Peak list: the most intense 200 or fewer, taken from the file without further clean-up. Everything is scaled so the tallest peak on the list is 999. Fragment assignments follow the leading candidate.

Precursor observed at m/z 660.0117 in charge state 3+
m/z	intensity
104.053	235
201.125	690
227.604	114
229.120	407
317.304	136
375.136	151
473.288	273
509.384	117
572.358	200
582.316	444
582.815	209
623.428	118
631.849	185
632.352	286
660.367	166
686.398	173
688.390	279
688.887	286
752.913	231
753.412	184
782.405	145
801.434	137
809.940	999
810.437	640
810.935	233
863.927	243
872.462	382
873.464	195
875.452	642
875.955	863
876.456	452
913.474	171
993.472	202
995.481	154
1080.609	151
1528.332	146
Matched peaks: no ion series assigned
Candidate sequences: unassigned
Neutral mass: 1977.013 Da

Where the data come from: Recorded for this sample: material: cells; genotype: wild type; treatment: electron donor: methanol; dose: 20 mM; medium: sulfate basal medium with cobalt and vitamin B12; time: mid-exponential phase. Enzyme used for proteolysis: trypsin. MS2 spectra: HCD, acquired on Orbitrap Exploris 480.